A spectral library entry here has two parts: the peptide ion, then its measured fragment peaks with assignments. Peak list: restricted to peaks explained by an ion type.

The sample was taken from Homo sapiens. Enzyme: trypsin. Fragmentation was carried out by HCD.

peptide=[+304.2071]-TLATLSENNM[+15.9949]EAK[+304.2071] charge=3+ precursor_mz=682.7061
189.0870 7 SE-CO internal
217.0815 10 SE internal
305.2147 18 whole tag
406.2632 18 b_1
451.3206 100 y_1
519.3464 26 b_2
522.3572 67 y_2
590.3837 57 b_3
633.3879 14 y_3-H2O
651.4000 40 y_3
673.4210 37 b_4-H2O
691.4307 71 b_4
734.4360 8 y_4-CH4SO
786.5023 16 b_5-H2O
804.5140 29 b_5
873.5350 13 b_6-H2O
891.5451 14 b_6
1002.5827 6 b_7-H2O
1020.5865 8 b_7
Conf.: high